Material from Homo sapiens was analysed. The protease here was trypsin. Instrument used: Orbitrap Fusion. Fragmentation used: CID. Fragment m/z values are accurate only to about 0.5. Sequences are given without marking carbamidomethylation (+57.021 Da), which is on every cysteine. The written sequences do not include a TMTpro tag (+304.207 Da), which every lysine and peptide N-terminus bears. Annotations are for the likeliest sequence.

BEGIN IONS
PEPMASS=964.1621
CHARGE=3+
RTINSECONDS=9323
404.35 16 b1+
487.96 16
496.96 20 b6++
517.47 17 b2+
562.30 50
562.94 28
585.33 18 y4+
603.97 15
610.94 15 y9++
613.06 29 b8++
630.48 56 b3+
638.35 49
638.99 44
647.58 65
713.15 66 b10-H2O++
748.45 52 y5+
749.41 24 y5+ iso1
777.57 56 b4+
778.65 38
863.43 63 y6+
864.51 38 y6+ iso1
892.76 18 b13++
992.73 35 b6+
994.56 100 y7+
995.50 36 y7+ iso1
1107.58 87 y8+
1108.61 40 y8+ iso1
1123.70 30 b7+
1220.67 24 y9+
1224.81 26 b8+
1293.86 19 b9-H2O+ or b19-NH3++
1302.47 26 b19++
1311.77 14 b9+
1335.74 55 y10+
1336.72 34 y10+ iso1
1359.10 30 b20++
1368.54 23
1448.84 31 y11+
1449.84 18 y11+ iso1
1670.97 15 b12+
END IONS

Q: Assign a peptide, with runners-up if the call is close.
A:
1) VLLFSQMTSMLDILMDYCHLR, confident

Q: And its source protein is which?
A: Lymphoid-specific helicase (HELLS, Q9NRZ9), residues 618 to 638.

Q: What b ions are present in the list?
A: b1, b2, b3, b4, b6, b7, b8, b9, b12, b13, b19 and b20.

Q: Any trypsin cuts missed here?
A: Missed cleavages: none.